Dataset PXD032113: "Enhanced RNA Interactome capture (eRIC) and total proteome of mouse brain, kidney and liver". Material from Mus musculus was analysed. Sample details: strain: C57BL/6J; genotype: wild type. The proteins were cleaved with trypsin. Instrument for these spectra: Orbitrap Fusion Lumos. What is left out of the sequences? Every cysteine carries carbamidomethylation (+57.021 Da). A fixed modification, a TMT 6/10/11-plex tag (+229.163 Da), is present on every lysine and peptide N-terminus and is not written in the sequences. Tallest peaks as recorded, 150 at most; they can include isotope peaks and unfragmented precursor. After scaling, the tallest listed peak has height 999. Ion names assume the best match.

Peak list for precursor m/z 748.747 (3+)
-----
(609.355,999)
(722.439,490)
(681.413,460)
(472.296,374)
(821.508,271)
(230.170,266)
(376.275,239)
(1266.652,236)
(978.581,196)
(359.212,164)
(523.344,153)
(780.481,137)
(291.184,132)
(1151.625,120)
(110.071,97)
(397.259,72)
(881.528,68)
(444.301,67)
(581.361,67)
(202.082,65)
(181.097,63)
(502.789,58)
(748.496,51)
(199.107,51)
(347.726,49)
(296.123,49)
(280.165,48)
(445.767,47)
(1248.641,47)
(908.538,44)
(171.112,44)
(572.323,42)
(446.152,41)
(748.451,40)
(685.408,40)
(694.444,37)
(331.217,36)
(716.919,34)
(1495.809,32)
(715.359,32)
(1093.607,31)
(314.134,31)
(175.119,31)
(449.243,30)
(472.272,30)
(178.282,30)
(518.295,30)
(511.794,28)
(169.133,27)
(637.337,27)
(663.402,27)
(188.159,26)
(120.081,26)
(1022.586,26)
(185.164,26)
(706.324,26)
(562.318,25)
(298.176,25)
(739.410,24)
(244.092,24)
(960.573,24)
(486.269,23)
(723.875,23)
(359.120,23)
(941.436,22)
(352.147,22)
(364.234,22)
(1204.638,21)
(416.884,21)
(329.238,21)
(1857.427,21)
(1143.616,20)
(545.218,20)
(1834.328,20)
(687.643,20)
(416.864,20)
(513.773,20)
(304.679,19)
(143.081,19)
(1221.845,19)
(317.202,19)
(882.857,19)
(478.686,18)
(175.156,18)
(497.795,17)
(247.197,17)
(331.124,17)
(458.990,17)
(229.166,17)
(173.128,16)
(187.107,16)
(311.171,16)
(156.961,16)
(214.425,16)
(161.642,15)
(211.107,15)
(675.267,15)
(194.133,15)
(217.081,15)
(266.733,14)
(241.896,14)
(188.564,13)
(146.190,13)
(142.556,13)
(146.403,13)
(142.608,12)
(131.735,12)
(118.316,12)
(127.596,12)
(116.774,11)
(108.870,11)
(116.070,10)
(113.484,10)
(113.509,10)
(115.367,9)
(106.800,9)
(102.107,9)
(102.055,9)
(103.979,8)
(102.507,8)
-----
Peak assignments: immonium E 102.06; immonium H 110.07; immonium F 120.08; internal VA 171.11; internal PT-H2O 181.10; internal VS 187.11; internal PT 199.11; internal SN 202.08; cleaved tag 230.17; internal NE 244.09; internal PTV-H2O 280.17; internal DPT-H2O 296.12; internal PTV 298.18; internal DPT 314.13; internal SNE 331.12; a1 331.22; internal NED 359.12; b1 359.21; internal IHL 364.23; y1 376.28; a2 444.30; b6-H2O²⁺ 445.77; internal SNED 446.15; b2 472.30; b7-H2O²⁺ 502.79; b7²⁺ 511.79; y2 523.34; a3 581.36; b3 609.36; y4-H2O 663.40; y4 681.41; a4 694.44; b4 722.44; b11-H2O²⁺ 723.88; y5 780.48; b5 821.51; y6 881.53; b6 908.54; y7-H2O 960.57; y7 978.58; b7 1022.59; y8 1093.61; b8 1151.63; y9-H2O 1204.64; b9-H2O 1248.64; b9 1266.65
Suggested sequence: EIHLVSNEDPTVASFK
Estimated probability: 0.99
Share of listed intensity explained: 76% | Bond coverage: 14 of 15 | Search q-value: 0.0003 | Observed mass: 2243.219 Da | Stretches of unproven order: A13-S14